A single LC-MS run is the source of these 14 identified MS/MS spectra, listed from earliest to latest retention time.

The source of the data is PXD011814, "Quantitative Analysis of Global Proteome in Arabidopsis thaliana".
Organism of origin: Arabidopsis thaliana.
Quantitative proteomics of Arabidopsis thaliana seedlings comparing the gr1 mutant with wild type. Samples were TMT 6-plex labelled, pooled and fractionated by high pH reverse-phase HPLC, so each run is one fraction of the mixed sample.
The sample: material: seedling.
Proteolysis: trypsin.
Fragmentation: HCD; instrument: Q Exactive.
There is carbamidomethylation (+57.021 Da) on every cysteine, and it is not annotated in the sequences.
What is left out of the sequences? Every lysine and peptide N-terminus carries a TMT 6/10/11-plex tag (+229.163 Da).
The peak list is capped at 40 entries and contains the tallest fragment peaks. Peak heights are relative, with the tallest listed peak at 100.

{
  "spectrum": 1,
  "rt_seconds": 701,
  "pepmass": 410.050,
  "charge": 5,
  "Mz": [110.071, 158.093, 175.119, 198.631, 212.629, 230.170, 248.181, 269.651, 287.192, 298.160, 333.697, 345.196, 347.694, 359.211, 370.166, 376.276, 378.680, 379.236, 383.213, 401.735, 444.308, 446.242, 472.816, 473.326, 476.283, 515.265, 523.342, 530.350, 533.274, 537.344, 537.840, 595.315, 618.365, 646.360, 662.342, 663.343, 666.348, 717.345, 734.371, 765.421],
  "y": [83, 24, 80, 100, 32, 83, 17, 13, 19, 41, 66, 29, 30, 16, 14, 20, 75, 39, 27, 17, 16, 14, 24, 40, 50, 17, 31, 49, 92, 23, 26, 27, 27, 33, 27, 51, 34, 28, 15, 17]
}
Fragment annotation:
376.276: y1
530.350: y3
444.308: y4++
472.816: y5++
523.342: y6++
287.192: b1
212.629: b2++
269.651: b4++
595.315: b5
298.160: b5++
347.694: b6++
765.421: b7
383.213: b7++
110.071: imm. H
230.170: whole tag
Plausible peptides: {"GHGGGVAVHTGKPGK": "very strong"}
Modified residues: only the fixed ones
Monoisotopic mass: 2045.2103 Da
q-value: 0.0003

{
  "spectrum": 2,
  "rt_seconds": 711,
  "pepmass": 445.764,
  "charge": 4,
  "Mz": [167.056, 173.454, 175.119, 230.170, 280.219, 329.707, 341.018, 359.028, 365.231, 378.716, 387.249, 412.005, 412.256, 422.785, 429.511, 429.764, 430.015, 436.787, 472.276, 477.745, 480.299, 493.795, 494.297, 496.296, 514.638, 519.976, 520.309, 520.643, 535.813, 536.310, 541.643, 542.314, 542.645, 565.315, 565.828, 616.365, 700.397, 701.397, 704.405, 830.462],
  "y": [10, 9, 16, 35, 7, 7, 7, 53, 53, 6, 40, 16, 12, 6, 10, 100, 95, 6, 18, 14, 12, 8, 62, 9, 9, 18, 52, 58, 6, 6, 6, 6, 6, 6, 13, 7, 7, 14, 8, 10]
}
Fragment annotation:
175.119: y1
387.249: b3++
436.787: b4++
494.297: b5++
429.764: precursor-CH4SO++++
230.170: whole tag
430.015: precursor-CH4SO++++ M+1
Plausible peptides: {"KADVDM(ox)NKR": "strong"}
Modified residues: oxidation on M6
Monoisotopic mass: 1779.0281 Da
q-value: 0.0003

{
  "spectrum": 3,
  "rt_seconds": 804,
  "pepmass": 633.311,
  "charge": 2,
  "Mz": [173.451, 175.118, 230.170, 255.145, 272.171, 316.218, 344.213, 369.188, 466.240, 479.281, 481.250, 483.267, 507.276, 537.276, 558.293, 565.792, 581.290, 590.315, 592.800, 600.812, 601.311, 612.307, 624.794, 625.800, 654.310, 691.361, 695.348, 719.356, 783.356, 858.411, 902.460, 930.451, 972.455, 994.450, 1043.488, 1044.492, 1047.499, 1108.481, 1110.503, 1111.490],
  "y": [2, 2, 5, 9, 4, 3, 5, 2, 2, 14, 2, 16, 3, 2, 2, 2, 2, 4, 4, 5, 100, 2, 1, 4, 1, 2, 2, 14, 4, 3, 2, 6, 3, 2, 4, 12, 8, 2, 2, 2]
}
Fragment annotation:
175.118: y1
272.171: y2
483.267: y4
612.307: y5
344.213: b1
507.276: b2
654.310: b3
783.356: b4
994.450: b6
255.145: y2-NH3
369.188: y3-NH3
466.240: y4-NH3
695.348: y6-CH4SO
858.411: y7-CH4SO
590.315: b3-CH4SO
719.356: b4-CH4SO
930.451: b6-CH4SO
316.218: a1
479.281: a2
601.311: precursor-CH4SO++
624.794: precursor-NH3++
230.170: whole tag
Plausible peptides: {"NYM(ox)EPNPR": "very strong"}
Modified residues: oxidation on M3
Monoisotopic mass: 1264.6073 Da
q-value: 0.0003

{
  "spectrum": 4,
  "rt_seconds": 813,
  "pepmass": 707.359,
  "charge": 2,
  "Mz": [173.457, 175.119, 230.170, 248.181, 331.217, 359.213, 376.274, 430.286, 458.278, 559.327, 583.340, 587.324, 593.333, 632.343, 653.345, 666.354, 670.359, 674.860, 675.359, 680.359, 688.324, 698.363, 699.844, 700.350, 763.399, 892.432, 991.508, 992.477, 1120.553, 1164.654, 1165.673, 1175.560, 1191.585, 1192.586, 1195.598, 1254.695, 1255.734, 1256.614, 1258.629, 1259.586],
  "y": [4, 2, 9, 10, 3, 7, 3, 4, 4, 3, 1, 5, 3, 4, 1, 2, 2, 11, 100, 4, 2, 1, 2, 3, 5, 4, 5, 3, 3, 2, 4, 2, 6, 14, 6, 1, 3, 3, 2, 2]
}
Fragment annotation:
376.274: y1
593.333: y3
680.359: y4
359.213: b1
458.278: b2
587.324: b3
763.399: y5-CH4SO
991.508: y7-CH4SO
670.359: b4-CH4SO
331.217: a1
430.286: a2
559.327: a3
675.359: precursor-CH4SO++
698.363: precursor-H2O++
230.170: whole tag
Plausible peptides: {"EVEM(ox)SGCK": "strong"}
Modified residues: oxidation on M4
Monoisotopic mass: 1412.7045 Da
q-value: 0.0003

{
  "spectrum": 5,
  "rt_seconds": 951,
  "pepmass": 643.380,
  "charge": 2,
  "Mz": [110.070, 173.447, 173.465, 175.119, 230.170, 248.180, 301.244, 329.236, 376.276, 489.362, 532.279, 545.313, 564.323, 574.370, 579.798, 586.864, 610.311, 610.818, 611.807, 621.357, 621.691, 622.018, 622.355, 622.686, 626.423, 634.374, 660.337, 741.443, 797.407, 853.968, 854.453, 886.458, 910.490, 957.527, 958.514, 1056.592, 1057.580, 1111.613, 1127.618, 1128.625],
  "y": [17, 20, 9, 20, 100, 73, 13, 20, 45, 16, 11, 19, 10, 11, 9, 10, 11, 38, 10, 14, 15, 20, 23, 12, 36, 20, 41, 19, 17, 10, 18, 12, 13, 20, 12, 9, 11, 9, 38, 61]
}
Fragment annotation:
376.276: y1
489.362: y2
626.423: y3
741.443: y4
957.527: y6
329.236: b1
545.313: b3
660.337: b4
797.407: b5
910.490: b6
301.244: a1
634.374: precursor-H2O++
110.070: imm. H
230.170: whole tag
Plausible peptides: {"VTDDHLK": "very strong"}
Modified residues: only the fixed ones
Monoisotopic mass: 1284.7443 Da
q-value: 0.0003

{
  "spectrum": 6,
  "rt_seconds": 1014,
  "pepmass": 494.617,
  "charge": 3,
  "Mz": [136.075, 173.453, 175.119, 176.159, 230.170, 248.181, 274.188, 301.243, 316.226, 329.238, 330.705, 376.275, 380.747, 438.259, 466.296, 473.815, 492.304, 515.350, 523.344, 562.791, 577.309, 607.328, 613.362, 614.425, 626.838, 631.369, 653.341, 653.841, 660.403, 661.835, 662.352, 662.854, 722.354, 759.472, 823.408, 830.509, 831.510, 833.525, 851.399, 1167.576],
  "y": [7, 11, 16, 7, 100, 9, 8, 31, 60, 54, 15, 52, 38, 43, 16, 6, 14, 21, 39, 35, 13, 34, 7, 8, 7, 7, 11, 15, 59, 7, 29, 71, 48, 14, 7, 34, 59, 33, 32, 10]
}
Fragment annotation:
376.275: y1
316.226: y3++
380.747: y4++
438.259: y5++
577.309: y7++
329.238: b1
492.304: b2
607.328: b3
722.354: b4
851.399: b5
515.350: y2-NH3
301.243: a1
823.408: a5
136.075: imm. Y
230.170: whole tag
Plausible peptides: {"VYDDEVRK": "very strong"}
Modified residues: only the fixed ones
Monoisotopic mass: 1480.8291 Da
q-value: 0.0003

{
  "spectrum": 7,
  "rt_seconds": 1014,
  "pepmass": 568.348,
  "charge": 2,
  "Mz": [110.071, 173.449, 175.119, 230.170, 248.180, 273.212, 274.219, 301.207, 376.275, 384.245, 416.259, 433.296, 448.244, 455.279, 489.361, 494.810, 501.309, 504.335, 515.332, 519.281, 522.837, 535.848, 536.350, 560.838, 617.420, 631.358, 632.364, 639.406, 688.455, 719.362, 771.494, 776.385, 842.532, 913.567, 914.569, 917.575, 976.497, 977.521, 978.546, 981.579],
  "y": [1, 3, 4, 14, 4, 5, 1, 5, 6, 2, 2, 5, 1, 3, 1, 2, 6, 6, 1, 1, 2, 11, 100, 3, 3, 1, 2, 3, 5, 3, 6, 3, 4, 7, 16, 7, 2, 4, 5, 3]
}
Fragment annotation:
376.275: y1
433.296: y2
504.335: y3
617.420: y4
688.455: y5
301.207: b1
448.244: b2
519.281: b3
632.364: b4
771.494: y6-CH4SO
384.245: b2-CH4SO
455.279: b3-CH4SO
639.406: b5-CH4SO
273.212: a1
536.350: precursor-CH4SO++
230.170: whole tag
Plausible peptides: {"AM(ox)ALAGK": "very strong"}
Modified residues: oxidation on M2
Monoisotopic mass: 1134.6837 Da
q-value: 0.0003

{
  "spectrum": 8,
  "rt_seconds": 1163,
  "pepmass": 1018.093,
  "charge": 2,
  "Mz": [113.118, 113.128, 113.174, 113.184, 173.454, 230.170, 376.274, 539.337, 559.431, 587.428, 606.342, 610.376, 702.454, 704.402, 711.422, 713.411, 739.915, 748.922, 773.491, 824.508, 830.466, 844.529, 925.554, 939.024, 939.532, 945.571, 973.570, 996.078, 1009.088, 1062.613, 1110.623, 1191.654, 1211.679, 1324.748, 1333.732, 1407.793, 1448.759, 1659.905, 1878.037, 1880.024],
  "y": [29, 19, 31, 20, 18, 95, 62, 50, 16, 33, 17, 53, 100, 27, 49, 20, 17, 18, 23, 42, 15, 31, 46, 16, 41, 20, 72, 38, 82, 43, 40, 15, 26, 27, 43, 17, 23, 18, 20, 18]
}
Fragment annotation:
376.274: y1
539.337: y2
610.376: y3
711.422: y4
824.508: y5
925.554: y6
1062.613: y7
1191.654: y8
1333.732: y10
1448.759: y11
587.428: b1
702.454: b2
773.491: b3
844.529: b4
973.570: b5
1110.623: b6
1211.679: b7
606.342: b7++
1324.748: b8
713.411: b9++
748.922: b10++
1659.905: b11
830.466: b11++
1407.793: b9-H2O
704.402: b9-H2O++
739.915: b10-H2O++
559.431: a1
945.571: a5
1009.088: precursor-H2O++
230.170: whole tag
Plausible peptides: {"KDAAEHTLTAYK": "very strong"}
Modified residues: only the fixed ones
Monoisotopic mass: 2034.1718 Da
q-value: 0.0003

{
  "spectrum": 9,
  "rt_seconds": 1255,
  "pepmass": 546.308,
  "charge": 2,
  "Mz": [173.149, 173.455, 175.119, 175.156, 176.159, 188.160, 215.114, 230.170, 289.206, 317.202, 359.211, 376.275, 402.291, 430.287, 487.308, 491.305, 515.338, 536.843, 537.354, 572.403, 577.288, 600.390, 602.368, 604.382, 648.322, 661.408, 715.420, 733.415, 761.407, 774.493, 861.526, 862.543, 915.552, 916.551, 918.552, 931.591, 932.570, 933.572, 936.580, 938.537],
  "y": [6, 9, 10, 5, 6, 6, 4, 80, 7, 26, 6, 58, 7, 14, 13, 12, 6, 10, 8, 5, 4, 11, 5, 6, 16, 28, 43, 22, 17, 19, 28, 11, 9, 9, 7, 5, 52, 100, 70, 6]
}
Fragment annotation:
175.119: y1
515.338: y5
602.368: y6
733.415: y7
359.211: b1
577.288: b3
648.322: b4
761.407: b5
215.114: y2-NH3
230.170: whole tag
Plausible peptides: {"EMSALVGR": "strong"}
Modified residues: only the fixed ones
Monoisotopic mass: 1090.6008 Da
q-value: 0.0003

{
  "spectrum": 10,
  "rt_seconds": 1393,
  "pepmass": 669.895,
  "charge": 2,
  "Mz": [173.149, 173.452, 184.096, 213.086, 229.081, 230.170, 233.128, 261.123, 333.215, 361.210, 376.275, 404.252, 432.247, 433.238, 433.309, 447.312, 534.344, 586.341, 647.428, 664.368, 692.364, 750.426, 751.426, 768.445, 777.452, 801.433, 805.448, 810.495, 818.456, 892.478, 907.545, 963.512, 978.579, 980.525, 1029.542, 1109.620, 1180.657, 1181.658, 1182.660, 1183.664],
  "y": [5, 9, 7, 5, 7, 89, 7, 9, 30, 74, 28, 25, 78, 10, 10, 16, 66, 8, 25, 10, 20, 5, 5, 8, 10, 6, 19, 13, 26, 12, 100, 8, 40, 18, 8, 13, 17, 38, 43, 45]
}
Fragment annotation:
376.275: y1
447.312: y2
534.344: y3
647.428: y4
810.495: y5
907.545: y6
978.579: y7
361.210: b1
432.247: b2
692.364: b4
805.448: b5
892.478: b6
963.512: b7
333.215: a1
404.252: a2
664.368: a4
777.452: a5
233.128: internal PY-CO
261.123: internal PY
230.170: whole tag
Plausible peptides: {"MAPYISAK": "very strong"}
Modified residues: only the fixed ones
Monoisotopic mass: 1337.7783 Da
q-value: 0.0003

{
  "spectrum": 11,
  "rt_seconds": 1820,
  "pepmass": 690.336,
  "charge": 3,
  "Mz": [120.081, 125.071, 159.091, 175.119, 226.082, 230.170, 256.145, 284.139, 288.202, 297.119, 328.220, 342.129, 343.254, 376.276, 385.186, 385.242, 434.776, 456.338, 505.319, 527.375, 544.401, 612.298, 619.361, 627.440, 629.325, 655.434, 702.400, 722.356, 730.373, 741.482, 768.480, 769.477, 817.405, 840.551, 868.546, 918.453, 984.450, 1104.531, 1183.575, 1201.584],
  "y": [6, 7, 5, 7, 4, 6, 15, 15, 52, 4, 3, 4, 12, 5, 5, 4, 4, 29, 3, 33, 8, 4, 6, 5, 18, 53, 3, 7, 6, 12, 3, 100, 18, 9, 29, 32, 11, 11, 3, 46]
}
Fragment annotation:
376.276: y1
505.319: y2
619.361: y3
722.356: b4
984.450: b6
702.400: y4-CH4SO
120.081: imm. F
230.170: whole tag
Plausible peptides: {"FTEDFDFTAM(ox)NEK": "strong"}
Modified residues: oxidation on M10
Monoisotopic mass: 2067.9865 Da
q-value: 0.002
Probable co-eluting peptide: LIAQNVPWTSTPEDIR [z=3] - y1 175.119, y2 288.202, b2 456.338, b3 527.375, y5 629.325, b4 655.434, y6 730.373, b5 769.477, y7 817.405, b6 868.546, y8 918.453, y9 1104.531, y10 1201.584

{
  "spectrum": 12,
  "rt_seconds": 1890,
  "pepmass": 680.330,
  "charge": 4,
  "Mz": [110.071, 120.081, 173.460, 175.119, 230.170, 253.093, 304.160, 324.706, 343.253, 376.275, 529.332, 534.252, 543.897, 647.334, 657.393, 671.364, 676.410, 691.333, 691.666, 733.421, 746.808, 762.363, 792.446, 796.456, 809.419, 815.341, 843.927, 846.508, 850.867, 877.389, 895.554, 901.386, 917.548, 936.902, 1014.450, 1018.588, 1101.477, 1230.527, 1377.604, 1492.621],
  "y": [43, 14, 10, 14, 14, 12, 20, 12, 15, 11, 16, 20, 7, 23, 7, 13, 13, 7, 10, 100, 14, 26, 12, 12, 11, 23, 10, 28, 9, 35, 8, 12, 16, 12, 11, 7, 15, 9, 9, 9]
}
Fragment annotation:
175.119: y1
304.160: y2
534.252: y4
647.334: y5
762.363: y6
877.389: y7
1014.450: y8
1101.477: y9
1230.527: y10
1377.604: y11
1492.621: y12
746.808: y12++
815.341: y13++
543.897: y13+++
850.867: y14++
901.386: y15++
936.902: y16++
343.253: b1
529.332: b2
676.410: b3
733.421: b4
846.508: b5
917.548: b6
1018.588: b7
671.364: b10++
809.419: b12++
691.333: b16+++
843.927: b13-H2O++
253.093: internal HD
110.071: imm. H
120.081: imm. F
230.170: whole tag
691.666: b16+++ M+1
Plausible peptides: {"IWFGIATAHDFESHDDITEER": "very strong"}
Modified residues: only the fixed ones
Monoisotopic mass: 2717.2924 Da
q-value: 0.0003

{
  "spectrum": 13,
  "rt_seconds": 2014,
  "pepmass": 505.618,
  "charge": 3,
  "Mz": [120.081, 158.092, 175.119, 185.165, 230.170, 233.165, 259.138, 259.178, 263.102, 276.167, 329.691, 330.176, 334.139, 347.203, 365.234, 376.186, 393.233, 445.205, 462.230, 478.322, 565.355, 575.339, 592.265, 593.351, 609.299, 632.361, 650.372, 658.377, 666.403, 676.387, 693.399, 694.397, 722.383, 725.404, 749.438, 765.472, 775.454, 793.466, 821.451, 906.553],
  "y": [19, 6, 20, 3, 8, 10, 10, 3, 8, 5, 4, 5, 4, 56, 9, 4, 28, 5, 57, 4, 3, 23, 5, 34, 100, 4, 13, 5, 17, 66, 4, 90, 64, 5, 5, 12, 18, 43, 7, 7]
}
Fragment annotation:
175.119: y1
276.167: y2
347.203: y3
462.230: y4
609.299: y5
722.383: y6
821.451: y7
393.233: b1
593.351: b3
694.397: b4
793.466: b5
906.553: b6
158.092: y1-NH3
259.138: y2-NH3
330.176: y3-NH3
445.205: y4-NH3
575.339: b3-H2O
676.387: b4-H2O
775.454: b5-H2O
478.322: a2
565.355: a3
666.403: a4
765.472: a5
263.102: internal FD
334.139: internal FDA
376.186: internal LFD
120.081: imm. F
230.170: whole tag
Plausible peptides: {"YLSTVLFDATR": "very strong"}
Modified residues: only the fixed ones
Monoisotopic mass: 1513.8343 Da
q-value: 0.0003

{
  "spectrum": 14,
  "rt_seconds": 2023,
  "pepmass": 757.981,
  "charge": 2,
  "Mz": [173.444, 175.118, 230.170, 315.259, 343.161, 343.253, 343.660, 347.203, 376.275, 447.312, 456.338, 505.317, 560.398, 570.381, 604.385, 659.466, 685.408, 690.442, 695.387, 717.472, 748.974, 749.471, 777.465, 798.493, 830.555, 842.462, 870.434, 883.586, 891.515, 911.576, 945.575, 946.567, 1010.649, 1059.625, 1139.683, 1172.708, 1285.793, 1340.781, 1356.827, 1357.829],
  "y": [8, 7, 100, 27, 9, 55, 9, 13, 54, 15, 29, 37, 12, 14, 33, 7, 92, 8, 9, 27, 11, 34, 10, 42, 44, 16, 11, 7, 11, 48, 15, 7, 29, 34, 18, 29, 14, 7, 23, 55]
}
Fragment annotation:
376.275: y1
505.317: y2
604.385: y3
717.472: y4
830.555: y5
945.575: y6
1059.625: y7
1172.708: y8
343.253: b1
456.338: b2
570.381: b3
685.408: b4
798.493: b5
911.576: b6
1010.649: b7
1139.683: b8
315.259: a1
883.586: a6
748.974: precursor-H2O++
749.471: precursor-NH3++
343.161: internal LND
230.170: whole tag
Plausible peptides: {"LLNDLLVEK": "very strong"}
Modified residues: only the fixed ones
Monoisotopic mass: 1513.9485 Da
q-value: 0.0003